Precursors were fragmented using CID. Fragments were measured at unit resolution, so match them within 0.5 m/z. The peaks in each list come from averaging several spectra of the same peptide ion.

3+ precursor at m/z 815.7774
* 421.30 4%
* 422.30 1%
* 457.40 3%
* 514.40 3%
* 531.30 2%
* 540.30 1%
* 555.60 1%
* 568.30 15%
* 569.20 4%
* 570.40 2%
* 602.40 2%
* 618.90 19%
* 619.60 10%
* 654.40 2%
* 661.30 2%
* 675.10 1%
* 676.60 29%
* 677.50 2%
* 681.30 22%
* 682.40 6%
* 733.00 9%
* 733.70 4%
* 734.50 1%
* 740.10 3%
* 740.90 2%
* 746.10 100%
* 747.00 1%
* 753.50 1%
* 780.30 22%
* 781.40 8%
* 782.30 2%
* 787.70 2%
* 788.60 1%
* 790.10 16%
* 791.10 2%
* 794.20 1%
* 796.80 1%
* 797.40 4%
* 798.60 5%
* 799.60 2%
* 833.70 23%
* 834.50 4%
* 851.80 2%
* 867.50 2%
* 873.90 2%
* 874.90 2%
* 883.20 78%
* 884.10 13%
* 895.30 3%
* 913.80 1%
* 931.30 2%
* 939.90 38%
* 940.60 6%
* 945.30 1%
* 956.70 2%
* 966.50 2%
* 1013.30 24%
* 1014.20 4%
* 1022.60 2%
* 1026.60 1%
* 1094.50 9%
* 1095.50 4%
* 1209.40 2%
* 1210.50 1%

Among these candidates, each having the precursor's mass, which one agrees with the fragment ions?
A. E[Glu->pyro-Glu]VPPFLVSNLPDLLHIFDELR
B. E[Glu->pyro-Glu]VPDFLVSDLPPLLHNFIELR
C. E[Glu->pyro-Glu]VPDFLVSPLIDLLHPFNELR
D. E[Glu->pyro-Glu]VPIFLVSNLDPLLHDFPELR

Answer: D, E[Glu->pyro-Glu]VPIFLVSNLDPLLHDFPELR.

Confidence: near certain, 99%
Explained peaks: 514.40 y4, 457.40 y7^2+, 618.90 y10^2+, 676.60 y11^2+, 733.00 y12^2+, 790.10 y13^2+, 833.70 y14^2+, 883.20 y15^2+, 939.90 y16^2+, 1013.30 y17^2+, 746.10 y19^3+, 421.30 b4, 568.30 b5, 681.30 b6, 780.30 b7, 867.50 b8, 1094.50 b10, 895.30 y7-18, 422.30 b4 13C, 569.20 b5 13C, 682.40 b6 13C, 781.40 b7 13C, 1095.50 b10 13C